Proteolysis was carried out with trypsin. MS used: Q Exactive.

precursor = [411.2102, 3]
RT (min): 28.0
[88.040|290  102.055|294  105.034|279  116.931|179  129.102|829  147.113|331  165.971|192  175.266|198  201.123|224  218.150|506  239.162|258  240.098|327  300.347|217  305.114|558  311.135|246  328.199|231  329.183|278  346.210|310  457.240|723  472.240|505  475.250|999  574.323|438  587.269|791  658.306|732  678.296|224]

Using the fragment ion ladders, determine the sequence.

With a charge of 3+, the precursor at m/z 411.2102 amounts to 1230.609 Da as a neutral molecule.

y ladder as read from the C-terminus, with water plus a proton (19.018) as the base:
y1 147.113: +128.095 = K
y2 218.150: +71.037 = A
y3 346.210: +128.060 = Q
y4 475.250: +129.040 = E
y5 574.323: +99.073 = V
MH+ - last y ion: 657.29 = a gap, left open

b series read N-terminus first; origin at a proton (1.007):
b ion 472.240: +471.233 = a gap, left open
b ion 587.269: +115.029 = D
b ion 658.306: +71.037 = A

Reading, N- to C-terminus: <gap 471.233>DAVEQAK (unresolved stretches are given as masses).

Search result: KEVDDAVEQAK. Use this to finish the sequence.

KEVD accounts for the 471.233 gap (calc. 471.233).
Total: 1230.609 Da calculated, 1230.609 Da from the precursor.

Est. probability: 0.99
Ions assigned: 475.250 [y_4], 129.102 [y_1-H2O], 587.269 [b_5], 658.306 [b_6], 457.240 [y_4-H2O], 218.150 [y_2], 472.240 [b_4], 574.323 [y_5], 147.113 [y_1], 346.210 [y_3], 102.055 [imm(E)], 88.040 [imm(D)], 329.183 [y_3-NH3], 328.199 [y_3-H2O], 201.123 [y_2-NH3]